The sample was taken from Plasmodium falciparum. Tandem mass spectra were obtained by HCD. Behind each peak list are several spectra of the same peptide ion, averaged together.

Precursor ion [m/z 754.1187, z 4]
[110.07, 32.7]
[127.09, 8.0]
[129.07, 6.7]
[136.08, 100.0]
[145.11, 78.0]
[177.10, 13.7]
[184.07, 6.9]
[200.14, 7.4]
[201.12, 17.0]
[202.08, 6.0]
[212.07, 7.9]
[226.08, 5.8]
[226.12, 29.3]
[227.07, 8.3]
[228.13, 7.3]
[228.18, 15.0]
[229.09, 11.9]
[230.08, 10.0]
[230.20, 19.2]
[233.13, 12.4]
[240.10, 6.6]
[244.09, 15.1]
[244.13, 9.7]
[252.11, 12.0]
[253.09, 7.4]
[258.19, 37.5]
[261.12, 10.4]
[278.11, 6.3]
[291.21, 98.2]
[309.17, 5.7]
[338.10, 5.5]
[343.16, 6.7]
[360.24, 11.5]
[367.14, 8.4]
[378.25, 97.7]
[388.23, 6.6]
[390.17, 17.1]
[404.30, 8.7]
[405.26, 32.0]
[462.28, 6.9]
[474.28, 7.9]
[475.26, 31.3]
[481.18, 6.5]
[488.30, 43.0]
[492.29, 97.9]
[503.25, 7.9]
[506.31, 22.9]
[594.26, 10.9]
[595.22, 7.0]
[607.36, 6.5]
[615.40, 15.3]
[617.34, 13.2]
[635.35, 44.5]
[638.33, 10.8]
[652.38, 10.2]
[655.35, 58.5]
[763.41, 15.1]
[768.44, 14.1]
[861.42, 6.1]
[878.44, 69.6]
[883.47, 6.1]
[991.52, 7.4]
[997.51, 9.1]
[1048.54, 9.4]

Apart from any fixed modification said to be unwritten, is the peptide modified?
Yes, the peptide carries an iTRAQ 4-plex tag on the N-terminus and an iTRAQ 4-plex tag on K23.

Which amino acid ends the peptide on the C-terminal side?
That is lysine (K).

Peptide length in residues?
It contains 23 residues.

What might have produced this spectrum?
(+144.10)-IFTEQDLGFNNNDHNINDLYNSK(+144.10) (very strong)

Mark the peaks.
mz,ion
110.07,immonium H
136.08,immonium Y
145.11,intact tag
184.07,int NS-H2O
200.14,int NI-CO
202.08,int NS
228.13,int NI
229.09,int NN
230.08,int ND
230.20,a1
244.09,int QD
252.11,int HN
253.09,int DH
258.19,b1
278.11,int YN
291.21,y1
343.16,int IND
360.24,y2-H2O
367.14,int NDH
378.25,y2
405.26,b2
474.28,y3-H2O
475.26,y3-NH3
481.18,int NNDH
488.30,b3-H2O
492.29,y3
506.31,b3
607.36,a4
617.34,b4-H2O
635.35,b4
638.33,y4-NH3
655.35,y4
763.41,b5
768.44,y5
861.42,b6-NH3
878.44,b6
883.47,y6
991.52,b7
997.51,y7
1048.54,b8